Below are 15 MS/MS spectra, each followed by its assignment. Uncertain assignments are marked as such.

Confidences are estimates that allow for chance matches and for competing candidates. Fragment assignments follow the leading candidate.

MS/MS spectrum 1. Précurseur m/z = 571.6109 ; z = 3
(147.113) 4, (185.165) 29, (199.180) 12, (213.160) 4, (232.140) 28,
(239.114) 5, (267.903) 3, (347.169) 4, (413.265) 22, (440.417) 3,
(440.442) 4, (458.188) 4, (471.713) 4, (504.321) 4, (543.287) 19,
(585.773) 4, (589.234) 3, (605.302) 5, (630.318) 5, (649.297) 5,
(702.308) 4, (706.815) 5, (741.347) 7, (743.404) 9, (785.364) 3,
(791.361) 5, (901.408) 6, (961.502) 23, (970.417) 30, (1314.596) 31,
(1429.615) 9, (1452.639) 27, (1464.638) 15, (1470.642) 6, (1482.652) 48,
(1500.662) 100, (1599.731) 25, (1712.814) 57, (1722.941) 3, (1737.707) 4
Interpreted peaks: 185.165 [a2]; 213.160 [b2]; 232.140 [y2]; 347.169 [y3]; 543.287 [y5]; 630.318 [y6]; 743.404 [y7]; 791.361 [y15-H2O 2+]; 970.417 [b9]; 1314.596 [y12]; 1429.615 [y13]; 1482.652 [y14-H2O]; 1500.662 [y14]; 1599.731 [y15]; 1712.814 [precursor]
Rank 1: LVADFGSLELSPVDGR with a calcium ion in place of two protons (+37.947 Da); the site is not settled (strong)
Measured neutral mass: 1711.811 Da

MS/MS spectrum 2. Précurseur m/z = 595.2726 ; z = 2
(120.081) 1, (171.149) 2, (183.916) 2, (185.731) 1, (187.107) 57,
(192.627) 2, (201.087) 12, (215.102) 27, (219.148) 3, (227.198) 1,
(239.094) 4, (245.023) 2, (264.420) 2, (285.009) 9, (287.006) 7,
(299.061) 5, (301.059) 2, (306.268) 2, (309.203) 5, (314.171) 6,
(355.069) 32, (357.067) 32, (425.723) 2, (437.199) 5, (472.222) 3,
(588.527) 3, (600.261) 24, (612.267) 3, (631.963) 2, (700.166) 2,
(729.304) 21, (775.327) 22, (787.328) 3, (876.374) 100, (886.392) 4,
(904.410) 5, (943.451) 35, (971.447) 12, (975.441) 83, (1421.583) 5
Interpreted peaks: 120.081 [imm F]; 187.107 [a2]; 201.087 [y2-H2O]; 215.102 [b2]; 314.171 [b3]; 612.267 [b5]; 729.304 [y6]; 775.327 [b6]; 876.374 [y7]; 943.451 [a8]; 971.447 [b8]; 975.441 [y8]
Rank 1: DVVFEYPVEA with a sodium ion in place of a proton (+21.982 Da); the site is not settled (strong)
Measured neutral mass: 1188.531 Da

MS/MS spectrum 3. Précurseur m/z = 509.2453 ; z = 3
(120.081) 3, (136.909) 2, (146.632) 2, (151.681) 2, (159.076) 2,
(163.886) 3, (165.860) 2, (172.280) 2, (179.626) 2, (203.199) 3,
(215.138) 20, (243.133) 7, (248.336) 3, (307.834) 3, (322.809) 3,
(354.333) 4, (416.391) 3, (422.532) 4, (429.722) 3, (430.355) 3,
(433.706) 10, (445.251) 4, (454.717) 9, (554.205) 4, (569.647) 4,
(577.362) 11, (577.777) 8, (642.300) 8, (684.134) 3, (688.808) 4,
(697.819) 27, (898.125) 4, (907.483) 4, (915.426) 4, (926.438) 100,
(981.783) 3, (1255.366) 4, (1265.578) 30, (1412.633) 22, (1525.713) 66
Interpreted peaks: no ion series assigned
Rank 1: unknown
Measured neutral mass: 1524.714 Da

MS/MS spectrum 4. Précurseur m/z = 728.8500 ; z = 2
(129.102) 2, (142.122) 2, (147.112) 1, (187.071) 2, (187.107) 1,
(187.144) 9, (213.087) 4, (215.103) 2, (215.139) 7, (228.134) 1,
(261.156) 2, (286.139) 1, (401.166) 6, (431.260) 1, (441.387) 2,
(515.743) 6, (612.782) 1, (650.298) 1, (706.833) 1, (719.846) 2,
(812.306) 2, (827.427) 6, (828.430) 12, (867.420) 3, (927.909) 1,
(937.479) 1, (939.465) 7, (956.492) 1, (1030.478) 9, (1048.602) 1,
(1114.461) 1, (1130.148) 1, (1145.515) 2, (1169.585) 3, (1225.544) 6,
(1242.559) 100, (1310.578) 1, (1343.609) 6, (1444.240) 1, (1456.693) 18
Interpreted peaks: 129.102 [y1-H2O]; 147.112 [y1]; 187.107 [int. DV-CO]; 187.144 [a2]; 213.087 [int. PD]; 215.103 [int. DV]; 215.139 [b2]; 261.156 [y2]; 286.139 [int. DVA]; 431.260 [y4]; 515.743 [y9 2+]; 612.782 [y11-H2O 2+]; 719.846 [precursor-H2O 2+]; 867.420 [y8]; 1030.478 [y9]; 1145.515 [y10]; 1242.559 [y11]; 1310.578 [b12]; 1343.609 [y12]; 1456.693 [precursor]
Rank 1: LTPDYDALDVANK, carrying a sodium ion in place of a proton (+21.982 Da) at an undetermined site (strong)
Measured neutral mass: 1455.685 Da

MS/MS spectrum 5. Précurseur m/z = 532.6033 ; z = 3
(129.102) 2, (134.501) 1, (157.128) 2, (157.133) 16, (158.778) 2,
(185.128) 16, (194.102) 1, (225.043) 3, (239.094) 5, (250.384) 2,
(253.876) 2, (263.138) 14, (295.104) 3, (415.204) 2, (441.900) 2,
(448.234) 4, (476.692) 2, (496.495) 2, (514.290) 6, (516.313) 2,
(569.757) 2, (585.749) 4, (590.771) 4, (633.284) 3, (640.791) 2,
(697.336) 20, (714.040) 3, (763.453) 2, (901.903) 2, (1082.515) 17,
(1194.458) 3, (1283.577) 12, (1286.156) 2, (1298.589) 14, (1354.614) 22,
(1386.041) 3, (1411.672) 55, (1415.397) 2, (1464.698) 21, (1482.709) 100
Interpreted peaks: no ion series assigned
Rank 1: no peptide assigned
Measured neutral mass: 1594.788 Da

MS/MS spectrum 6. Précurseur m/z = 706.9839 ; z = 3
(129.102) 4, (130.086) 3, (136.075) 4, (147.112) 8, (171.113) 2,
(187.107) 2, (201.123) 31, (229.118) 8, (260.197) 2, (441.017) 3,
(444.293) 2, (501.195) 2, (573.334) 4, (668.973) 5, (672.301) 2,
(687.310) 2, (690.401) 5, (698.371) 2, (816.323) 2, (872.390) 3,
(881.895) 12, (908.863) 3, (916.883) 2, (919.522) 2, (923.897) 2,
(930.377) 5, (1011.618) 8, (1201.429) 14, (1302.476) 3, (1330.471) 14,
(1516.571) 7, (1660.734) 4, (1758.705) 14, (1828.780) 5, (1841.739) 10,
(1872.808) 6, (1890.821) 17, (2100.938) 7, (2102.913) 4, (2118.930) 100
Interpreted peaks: 129.102 [y1-H2O]; 130.086 [y1-NH3]; 147.112 [y1]; 187.107 [int. VS]; 201.123 [a2]; 229.118 [b2]; 260.197 [y2]; 690.401 [y6]; 872.390 [y16-H2O 2+]; 1201.429 [b11]; 1302.476 [a12]; 1330.471 [b12]; 1516.571 [b14]; 1660.734 [y15]; 1758.705 [b16]; 1841.739 [b17-H2O]; 1872.808 [y17-H2O]; 1890.821 [y17]; 2118.930 [precursor]
Rank 1: DIETAGFQEGDEVSLETLK with a calcium ion in place of two protons (+37.947 Da) (unlocalised) (strong)
Protein: Large ribosomal subunit protein uL15c (RPL15, P25873)
Measured neutral mass: 2117.930 Da

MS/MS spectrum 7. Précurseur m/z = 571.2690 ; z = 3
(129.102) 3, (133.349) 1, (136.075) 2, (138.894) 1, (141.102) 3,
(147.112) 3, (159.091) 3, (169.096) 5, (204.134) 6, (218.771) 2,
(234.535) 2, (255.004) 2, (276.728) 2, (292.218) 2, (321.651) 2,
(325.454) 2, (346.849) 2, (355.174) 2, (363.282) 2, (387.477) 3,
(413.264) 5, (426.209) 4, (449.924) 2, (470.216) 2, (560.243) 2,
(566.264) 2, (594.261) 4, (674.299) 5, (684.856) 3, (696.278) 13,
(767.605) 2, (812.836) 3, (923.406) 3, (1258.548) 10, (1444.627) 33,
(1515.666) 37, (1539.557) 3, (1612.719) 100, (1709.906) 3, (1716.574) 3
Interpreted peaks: 129.102 [y1-H2O]; 136.075 [imm Y]; 141.102 [int. PA-CO]; 147.112 [y1]; 159.091 [imm W]; 169.096 [int. PA]; 204.134 [y2]; 355.174 [int. PAW]; 426.209 [int. PAWA]; 594.261 [y10 2+]; 696.278 [y6]; 923.406 [y8]; 1258.548 [y11]; 1444.627 [y12]; 1515.666 [y13]; 1612.719 [y14]
Rank 1: VPAWATYVQPEDEGK + a sodium ion in place of a proton (+21.982 Da) (site open) (strong)
Measured neutral mass: 1710.785 Da

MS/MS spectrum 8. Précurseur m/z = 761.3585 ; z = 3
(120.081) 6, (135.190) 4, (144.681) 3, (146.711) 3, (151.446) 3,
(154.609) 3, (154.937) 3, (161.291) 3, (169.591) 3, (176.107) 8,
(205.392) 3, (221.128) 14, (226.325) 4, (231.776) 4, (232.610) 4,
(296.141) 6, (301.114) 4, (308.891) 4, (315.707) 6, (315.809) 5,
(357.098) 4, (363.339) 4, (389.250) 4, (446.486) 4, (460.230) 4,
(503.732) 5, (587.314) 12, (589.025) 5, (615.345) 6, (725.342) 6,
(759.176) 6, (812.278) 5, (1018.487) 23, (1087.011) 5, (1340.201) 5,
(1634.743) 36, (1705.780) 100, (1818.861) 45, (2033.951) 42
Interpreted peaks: no ion series assigned
Rank 1: no confident match
Measured neutral mass: 2281.054 Da

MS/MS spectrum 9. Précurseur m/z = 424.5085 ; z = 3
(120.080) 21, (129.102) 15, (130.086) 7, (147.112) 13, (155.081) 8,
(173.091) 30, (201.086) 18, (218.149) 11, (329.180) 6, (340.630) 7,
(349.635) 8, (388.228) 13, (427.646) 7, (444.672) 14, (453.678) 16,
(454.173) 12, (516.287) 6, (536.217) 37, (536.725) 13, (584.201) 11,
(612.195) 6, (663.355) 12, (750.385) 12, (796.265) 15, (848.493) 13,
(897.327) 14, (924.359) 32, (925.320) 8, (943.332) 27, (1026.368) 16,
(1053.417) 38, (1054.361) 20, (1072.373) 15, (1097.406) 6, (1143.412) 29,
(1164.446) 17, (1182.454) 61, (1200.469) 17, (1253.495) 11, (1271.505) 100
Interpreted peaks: 120.080 [imm F]; 129.102 [y1-H2O]; 130.086 [y1-NH3]; 147.112 [y1]; 173.091 [a2]; 201.086 [b2]; 218.149 [y2]; 329.180 [y3-H2O]; 453.678 [y8-H2O 2+]; 454.173 [y8-NH3 2+]; 536.217 [y9 2+]; 584.201 [a5]; 612.195 [b5]; 897.327 [a8]; 924.359 [y8]; 925.320 [b8]; 1026.368 [a9]; 1053.417 [y9-H2O]; 1054.361 [b9]; 1182.454 [y10-H2O]; 1200.469 [y10]; 1271.505 [precursor]
Rank 1: AEFPEPSEEAK plus a calcium ion in place of two protons (+37.947 Da), site not determined (strong)
Measured neutral mass: 1270.504 Da

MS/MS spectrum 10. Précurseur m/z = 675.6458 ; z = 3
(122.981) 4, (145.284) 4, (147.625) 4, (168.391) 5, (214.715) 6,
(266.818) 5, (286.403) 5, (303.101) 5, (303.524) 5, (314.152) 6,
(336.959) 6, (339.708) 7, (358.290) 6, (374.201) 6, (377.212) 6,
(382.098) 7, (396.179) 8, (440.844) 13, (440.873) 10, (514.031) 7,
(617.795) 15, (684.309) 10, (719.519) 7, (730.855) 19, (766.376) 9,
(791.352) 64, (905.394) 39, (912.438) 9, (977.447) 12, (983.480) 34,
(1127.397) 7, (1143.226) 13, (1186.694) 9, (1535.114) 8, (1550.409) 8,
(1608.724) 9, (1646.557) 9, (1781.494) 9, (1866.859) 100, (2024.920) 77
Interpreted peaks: no ion series assigned
Rank 1: unknown
Measured neutral mass: 2023.916 Da

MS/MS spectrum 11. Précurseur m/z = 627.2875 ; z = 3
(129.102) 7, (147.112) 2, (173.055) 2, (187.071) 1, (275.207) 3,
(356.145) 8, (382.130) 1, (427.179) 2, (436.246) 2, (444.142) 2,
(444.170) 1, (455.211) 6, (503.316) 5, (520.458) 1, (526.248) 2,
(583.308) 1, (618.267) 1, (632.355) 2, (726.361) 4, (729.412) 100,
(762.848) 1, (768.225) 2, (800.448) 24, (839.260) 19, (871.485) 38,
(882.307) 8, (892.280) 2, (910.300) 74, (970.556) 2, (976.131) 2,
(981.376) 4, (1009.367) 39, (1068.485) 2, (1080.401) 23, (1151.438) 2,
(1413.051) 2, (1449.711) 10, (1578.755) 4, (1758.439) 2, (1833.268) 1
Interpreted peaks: 129.102 [y1-H2O]; 147.112 [y1]; 173.055 [b2]; 187.071 [int. GE]; 275.207 [y2]; 356.145 [int. PEE]; 427.179 [int. APEE]; 436.246 [y8 2+]; 455.211 [int. PEEV]; 503.316 [y4]; 583.308 [int. PEEVK]; 632.355 [y5]; 729.412 [y6]; 768.225 [b7]; 800.448 [y7]; 839.260 [b8]; 871.485 [y8]; 882.307 [a9]; 910.300 [b9]; 970.556 [y9]; 981.376 [a10]; 1009.367 [b10]; 1080.401 [b11]; 1151.438 [b12]; 1449.711 [y14]; 1578.755 [y15]
Rank 1: DGEEGEEAAVAAPEEVKK and a sodium ion in place of a proton (+21.982 Da), position not fixed by the fragments (strong)
Protein: Small ribosomal subunit protein eS8z (RPS8A, Q93VG5)
Measured neutral mass: 1878.841 Da

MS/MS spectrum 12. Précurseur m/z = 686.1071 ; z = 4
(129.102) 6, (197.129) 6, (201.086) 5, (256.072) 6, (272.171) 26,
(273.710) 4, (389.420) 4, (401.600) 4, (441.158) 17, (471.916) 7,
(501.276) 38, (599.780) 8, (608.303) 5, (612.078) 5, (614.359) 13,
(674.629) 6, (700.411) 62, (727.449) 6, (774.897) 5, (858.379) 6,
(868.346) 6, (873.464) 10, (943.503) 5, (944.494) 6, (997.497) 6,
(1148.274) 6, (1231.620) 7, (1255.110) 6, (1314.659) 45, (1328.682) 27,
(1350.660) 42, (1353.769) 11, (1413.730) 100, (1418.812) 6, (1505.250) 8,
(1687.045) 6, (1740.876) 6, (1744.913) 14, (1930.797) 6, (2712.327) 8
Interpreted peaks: no ion series assigned
Rank 1: no reliable match
Measured neutral mass: 2740.399 Da

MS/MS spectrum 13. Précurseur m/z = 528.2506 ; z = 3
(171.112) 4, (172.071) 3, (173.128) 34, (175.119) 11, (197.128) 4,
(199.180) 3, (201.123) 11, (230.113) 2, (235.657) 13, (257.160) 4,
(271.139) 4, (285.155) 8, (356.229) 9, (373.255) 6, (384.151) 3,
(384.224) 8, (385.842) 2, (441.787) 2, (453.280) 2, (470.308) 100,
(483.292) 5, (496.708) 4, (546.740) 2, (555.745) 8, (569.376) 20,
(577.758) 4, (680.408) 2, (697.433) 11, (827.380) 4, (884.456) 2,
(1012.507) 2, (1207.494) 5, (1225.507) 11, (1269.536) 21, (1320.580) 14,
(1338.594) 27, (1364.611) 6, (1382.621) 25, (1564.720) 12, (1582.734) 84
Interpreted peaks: no ion series assigned
Rank 1: none found
Measured neutral mass: 1581.730 Da

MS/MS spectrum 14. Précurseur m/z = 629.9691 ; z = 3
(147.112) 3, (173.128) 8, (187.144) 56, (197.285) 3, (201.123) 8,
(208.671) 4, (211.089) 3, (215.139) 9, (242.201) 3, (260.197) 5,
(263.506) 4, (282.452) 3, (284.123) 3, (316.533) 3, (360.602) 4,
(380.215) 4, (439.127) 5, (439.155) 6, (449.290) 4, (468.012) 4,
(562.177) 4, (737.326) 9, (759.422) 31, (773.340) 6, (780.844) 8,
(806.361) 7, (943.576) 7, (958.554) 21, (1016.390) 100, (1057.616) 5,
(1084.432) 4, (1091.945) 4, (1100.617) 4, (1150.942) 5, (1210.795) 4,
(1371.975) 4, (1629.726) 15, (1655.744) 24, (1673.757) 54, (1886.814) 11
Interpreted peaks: 147.112 [y1]; 173.128 [int. LS-CO]; 187.144 [a2]; 201.123 [int. LS]; 215.139 [b2]; 260.197 [y2]; 380.215 [y7 2+]; 737.326 [y13 2+]; 759.422 [y7]; 780.844 [y14 2+]; 1016.390 [b9]; 1655.744 [y15-H2O]; 1673.757 [y15]
Rank 1: TILSSETMDIPDSVTIK, carrying a calcium ion in place of two protons (+37.947 Da) at an undetermined site (weak)
Measured neutral mass: 1886.885 Da

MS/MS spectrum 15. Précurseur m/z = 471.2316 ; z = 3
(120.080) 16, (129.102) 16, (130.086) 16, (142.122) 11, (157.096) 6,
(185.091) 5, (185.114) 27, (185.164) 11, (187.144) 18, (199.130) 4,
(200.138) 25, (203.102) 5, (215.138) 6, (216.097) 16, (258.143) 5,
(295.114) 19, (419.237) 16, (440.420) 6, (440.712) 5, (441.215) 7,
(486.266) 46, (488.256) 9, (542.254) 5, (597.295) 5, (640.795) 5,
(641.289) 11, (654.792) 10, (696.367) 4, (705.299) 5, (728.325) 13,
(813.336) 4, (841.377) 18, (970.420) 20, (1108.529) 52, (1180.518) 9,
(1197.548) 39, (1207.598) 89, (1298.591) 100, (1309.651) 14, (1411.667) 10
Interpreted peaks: 120.080 [imm F]; 129.102 [y1-H2O]; 130.086 [y1-NH3]; 187.144 [a2]; 215.138 [b2]; 216.097 [int. TN]; 258.143 [y2-NH3]; 486.266 [y4]; 542.254 [y9 2+]; 640.795 [y11-H2O 2+]; 641.289 [y11-NH3 2+]; 841.377 [y7]; 970.420 [y8]; 1180.518 [y10-NH3]; 1197.548 [y10]; 1298.591 [y11]
Rank 1: LTNIEGFEPNQK with a sodium ion in place of a proton (+21.982 Da) (unlocalised) (strong)
Measured neutral mass: 1410.673 Da

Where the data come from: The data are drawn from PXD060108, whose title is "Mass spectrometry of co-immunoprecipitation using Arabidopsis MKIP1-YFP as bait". Taxon: Arabidopsis thaliana. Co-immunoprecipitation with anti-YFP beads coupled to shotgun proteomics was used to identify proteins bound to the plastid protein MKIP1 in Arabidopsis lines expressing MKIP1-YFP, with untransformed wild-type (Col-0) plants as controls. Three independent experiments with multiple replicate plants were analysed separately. Protease used: trypsin. Tandem mass spectra were obtained on Q Exactive. Multiply charged fragments may be listed at their singly charged m/z, since the data were charge-deconvoluted.